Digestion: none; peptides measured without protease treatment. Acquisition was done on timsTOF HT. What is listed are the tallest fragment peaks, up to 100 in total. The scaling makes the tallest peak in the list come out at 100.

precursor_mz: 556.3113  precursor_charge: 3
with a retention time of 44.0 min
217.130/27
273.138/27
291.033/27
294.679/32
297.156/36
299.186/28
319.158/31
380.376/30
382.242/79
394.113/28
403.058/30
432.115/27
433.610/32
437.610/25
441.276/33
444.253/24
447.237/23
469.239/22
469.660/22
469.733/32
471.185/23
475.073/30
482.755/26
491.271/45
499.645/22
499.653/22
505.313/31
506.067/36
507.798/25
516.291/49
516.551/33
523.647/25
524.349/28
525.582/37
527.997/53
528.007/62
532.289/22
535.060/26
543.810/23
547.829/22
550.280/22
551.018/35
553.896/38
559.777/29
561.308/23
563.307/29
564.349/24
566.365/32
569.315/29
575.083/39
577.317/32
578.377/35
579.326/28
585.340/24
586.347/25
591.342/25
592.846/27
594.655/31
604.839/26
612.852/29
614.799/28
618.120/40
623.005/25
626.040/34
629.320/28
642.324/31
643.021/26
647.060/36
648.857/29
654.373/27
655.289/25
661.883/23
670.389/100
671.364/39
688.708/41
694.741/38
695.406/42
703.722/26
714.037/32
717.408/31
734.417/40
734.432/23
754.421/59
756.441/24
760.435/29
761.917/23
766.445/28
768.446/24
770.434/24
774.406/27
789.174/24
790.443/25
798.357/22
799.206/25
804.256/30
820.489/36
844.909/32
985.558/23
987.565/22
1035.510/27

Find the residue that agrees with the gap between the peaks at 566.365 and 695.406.
The two peaks differ by 129.041; this matches glutamate (E), residue mass 129.043.

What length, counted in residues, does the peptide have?
Residues: 17.

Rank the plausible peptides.
GAAQGIGKAFAEALLLH
How sure: 99%
Other contenders: nothing close

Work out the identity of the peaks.
| m/z | ion |
|---|---|
| 382.242 | y3 |
| 547.829 | y10-H2O^2 |
| 566.365 | y5 |
| 585.340 | y11^2 |
| 661.883 | y13-NH3^2 |
| 670.389 | y13^2 |
| 695.406 | y6 |
| 734.417 | y14^2 |
| 754.421 | b9 |
| 756.441 | b16^2 |
| 766.445 | y7 |

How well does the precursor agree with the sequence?
The calculated value is m/z 556.3140, and the resulting error is -4.9 ppm.

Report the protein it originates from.
15-hydroxyprostaglandin dehydrogenase [NAD(+)] (Hpgd, Q8VCC1), residues 12 to 28.